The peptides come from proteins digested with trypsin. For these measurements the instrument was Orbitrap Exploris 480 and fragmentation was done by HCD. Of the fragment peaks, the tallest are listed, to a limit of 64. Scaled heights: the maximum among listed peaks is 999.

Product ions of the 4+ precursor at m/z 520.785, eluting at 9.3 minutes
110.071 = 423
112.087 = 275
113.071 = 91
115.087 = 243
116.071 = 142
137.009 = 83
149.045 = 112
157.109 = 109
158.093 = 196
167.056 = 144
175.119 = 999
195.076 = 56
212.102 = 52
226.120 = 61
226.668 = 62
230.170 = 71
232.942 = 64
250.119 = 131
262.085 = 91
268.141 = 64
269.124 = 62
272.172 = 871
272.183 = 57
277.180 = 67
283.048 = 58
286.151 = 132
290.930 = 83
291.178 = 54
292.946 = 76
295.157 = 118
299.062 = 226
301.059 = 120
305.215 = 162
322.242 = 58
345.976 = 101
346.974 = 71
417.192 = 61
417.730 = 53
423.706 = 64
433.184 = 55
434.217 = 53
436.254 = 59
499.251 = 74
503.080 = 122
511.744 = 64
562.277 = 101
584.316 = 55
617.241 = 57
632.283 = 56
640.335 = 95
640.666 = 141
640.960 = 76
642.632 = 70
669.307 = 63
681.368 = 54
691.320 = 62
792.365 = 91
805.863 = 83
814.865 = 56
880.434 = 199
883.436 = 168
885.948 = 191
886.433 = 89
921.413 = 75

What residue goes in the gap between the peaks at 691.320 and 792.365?
The observed gap, 101.045, agrees with the residue mass of threonine (T), 101.048.

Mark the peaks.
{"175.12": "y1", "110.07": "immonium H", "112.09": "immonium R-NH3", "158.09": "y1-NH3", "305.22": "cleaved tag", "286.15": "y2-NH3", "157.11": "y1-H2O", "562.28": "y4", "792.37": "y6", "921.41": "y7", "691.32": "y5", "417.19": "y3-NH3", "291.18": "b2-NH3^2", "434.22": "y3"}

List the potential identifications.
1. (tmtpro)-RHEK(tmtpro)ETEQMQR, probability 0.99

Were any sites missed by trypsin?
2 missed: after R1 and K4.